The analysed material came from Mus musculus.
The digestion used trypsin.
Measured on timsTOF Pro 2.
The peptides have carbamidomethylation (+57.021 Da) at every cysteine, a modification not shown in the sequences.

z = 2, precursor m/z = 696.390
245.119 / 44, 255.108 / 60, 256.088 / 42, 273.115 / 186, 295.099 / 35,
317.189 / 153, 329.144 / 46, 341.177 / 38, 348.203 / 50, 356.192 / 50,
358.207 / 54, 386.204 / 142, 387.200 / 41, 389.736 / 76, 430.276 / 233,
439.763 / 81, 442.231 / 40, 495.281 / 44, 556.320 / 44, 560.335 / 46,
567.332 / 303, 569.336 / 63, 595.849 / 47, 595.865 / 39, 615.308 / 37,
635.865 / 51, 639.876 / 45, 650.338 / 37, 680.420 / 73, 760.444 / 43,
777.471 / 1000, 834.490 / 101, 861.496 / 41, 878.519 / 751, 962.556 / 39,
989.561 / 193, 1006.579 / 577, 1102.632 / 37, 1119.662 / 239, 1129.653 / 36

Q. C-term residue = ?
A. Arginine [R].

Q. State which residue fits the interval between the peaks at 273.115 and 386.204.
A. Gap of 113.089 observed, consistent with residue mass 113.084 for leucine or isoleucine (L/I).

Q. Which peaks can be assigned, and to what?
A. {"317.189": "y3", "430.276": "y4", "567.332": "y5", "680.420": "y6", "777.471": "y7", "878.519": "y8", "439.763": "y8^2", "1006.579": "y9", "1119.662": "y10", "560.335": "y10^2", "595.849": "y11^2", "273.115": "b3", "386.204": "b4", "615.308": "b6", "760.444": "y7-NH3", "861.496": "y8-NH3", "989.561": "y9-NH3", "495.281": "y9-NH3^2", "1102.632": "y10-NH3", "255.108": "b3-H2O", "256.088": "b3-NH3", "358.207": "a4", "348.203": "internal-PLH"}

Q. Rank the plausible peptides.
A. NSALQTPLHIAAR
Confidence in the match: confident, 99%

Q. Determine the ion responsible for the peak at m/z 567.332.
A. The m/z 567.332 peak is y5, meaning the last 5 residues (HIAAR), charge 1+.

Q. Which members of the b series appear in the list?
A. b3, b4 and b6.